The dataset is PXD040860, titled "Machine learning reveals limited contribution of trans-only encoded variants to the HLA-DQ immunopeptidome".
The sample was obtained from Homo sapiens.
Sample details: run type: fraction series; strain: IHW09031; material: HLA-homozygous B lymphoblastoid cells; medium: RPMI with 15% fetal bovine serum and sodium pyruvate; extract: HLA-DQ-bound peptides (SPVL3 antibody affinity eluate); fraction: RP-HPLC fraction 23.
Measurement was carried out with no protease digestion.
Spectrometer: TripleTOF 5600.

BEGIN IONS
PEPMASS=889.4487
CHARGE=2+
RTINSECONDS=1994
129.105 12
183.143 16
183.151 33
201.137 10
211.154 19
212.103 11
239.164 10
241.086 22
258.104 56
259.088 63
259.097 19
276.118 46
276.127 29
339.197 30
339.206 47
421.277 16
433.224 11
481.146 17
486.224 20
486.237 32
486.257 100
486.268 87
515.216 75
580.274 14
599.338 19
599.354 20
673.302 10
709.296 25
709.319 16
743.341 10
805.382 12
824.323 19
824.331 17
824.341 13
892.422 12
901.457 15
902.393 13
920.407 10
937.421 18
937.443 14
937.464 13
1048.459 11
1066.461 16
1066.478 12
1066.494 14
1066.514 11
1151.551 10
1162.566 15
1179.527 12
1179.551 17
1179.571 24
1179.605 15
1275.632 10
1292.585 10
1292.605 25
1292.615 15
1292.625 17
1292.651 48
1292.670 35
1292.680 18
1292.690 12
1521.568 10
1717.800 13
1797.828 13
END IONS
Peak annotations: 276.118 [y2 +QE], 486.257 [y4 +PI], 599.338 [y5 +I], 580.274 [b5], 709.319 [b6 +E], 824.341 [b7 +D], 937.421 [b8 +I], 1066.461 [b9 +E], 1179.551 [b10 +I], 1292.625 [b11 +I], 258.104 [y2-H2O], 259.088 [y2-NH3], 433.224 [b4-H2O], 920.407 [b8-NH3], 1048.459 [b9-H2O], 1275.632 [b11-NH3], 1151.551 [a10]
Best match: [-17.0265]-QPKNEEDIEIIPIQE
How sure: 0.99
PTMs: cyclisation to pyroglutamate on the N-terminus
Molecular formula: C78H124N18O29
Cleavages seen: 8 of 14
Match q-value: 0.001